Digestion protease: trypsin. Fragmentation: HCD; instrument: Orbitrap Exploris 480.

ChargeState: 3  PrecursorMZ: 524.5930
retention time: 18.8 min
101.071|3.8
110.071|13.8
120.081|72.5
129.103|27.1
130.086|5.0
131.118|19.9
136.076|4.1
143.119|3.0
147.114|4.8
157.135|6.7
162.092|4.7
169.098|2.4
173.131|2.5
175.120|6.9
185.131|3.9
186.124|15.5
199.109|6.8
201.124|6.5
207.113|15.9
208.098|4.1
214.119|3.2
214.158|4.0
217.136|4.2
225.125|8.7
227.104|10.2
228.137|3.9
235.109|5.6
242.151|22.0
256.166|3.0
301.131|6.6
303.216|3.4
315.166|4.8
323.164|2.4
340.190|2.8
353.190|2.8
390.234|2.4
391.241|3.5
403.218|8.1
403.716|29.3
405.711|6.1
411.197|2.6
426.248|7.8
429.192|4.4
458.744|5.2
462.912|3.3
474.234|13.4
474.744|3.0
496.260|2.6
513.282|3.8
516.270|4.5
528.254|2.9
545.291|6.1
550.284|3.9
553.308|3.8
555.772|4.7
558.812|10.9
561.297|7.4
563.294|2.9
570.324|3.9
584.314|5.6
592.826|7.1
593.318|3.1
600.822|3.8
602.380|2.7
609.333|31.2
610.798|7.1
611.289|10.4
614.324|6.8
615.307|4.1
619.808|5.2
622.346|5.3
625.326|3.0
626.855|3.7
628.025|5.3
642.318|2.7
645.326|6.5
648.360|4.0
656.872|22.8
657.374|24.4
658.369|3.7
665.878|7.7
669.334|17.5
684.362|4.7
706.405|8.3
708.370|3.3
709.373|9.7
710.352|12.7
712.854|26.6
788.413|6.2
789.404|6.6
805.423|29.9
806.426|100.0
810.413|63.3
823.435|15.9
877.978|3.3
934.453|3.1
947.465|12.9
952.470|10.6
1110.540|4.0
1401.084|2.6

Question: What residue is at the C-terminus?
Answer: The residue is arginine (R).

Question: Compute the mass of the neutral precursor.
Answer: The value is 1570.757 Da, the product of (m/z − 1.00728) and 3.

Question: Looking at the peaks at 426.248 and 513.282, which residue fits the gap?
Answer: Peak-to-peak difference 87.034; matches serine (S), residue mass 87.032.

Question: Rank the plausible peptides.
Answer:
- FSVQYHPEASPGPR: very strong, 99%

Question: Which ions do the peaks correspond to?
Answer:
| m/z | ion |
|---|---|
| 101.071 | immonium Q |
| 110.071 | immonium H |
| 120.081 | immonium F |
| 136.076 | immonium Y |
| 175.120 | y1 |
| 207.113 | a2 |
| 235.109 | b2 |
| 315.166 | int SVQ |
| 405.711 | y8++ |
| 426.248 | y4 |
| 429.192 | int QYH |
| 474.234 | y9++ |
| 496.260 | y5-NH3 |
| 513.282 | y5 |
| 555.772 | y10++ |
| 584.314 | y6 |
| 610.798 | y11-H2O++ |
| 611.289 | y11-NH3++ |
| 619.808 | y11++ |
| 669.334 | y12++ |
| 712.854 | y13++ |
| 810.413 | y8 |
| 947.465 | y9 |
| 1110.540 | y10 |

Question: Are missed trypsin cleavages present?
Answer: None were missed.

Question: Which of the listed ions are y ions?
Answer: y1, y4, y5, y6, y8, y9, y10, y11, y12 and y13.